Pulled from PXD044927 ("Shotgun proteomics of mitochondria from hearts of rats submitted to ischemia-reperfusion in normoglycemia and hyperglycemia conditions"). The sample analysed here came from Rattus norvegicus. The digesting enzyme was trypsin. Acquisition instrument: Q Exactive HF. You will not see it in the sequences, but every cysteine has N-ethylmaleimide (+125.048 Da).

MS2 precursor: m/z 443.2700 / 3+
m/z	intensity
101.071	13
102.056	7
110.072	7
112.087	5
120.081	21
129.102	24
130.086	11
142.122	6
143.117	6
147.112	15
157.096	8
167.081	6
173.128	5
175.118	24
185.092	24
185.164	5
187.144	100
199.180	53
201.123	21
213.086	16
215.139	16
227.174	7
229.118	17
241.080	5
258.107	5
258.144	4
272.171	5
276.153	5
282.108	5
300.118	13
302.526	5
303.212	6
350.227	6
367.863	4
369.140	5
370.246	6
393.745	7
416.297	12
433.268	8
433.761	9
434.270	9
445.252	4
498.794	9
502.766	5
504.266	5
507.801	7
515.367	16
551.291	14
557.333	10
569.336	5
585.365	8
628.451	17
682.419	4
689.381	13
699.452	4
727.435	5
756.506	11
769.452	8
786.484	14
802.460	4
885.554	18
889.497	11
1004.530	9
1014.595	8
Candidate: TIVEEQLVLKR
P(correct): 99%
Close rivals: -
Calculated mass: 1326.7871 Da | Precursor mass error: +0.8 ppm
Fragment ions: 101.071 = Imm-Q; 102.056 = Imm-E; 112.087 = Imm-R-NH3; 175.118 = y1; 187.144 = a2; 215.139 = b2; 303.212 = y2; 370.246 = y6-NH3++; 416.297 = y3; 434.270 = y7-H2O++; 498.794 = y8-H2O++; 507.801 = y8++; 515.367 = y4; 557.333 = y9++; 628.451 = y5; 756.506 = y6; 885.554 = y7; 1014.595 = y8
Probable second peptide in the scan: LIPDSIGKDIEK [z=3] - 147.112 = y1; 227.174 = b2; 276.153 = y2; 504.266 = y4; 689.381 = y6; 802.460 = y7; 889.497 = y8; 1004.530 = y9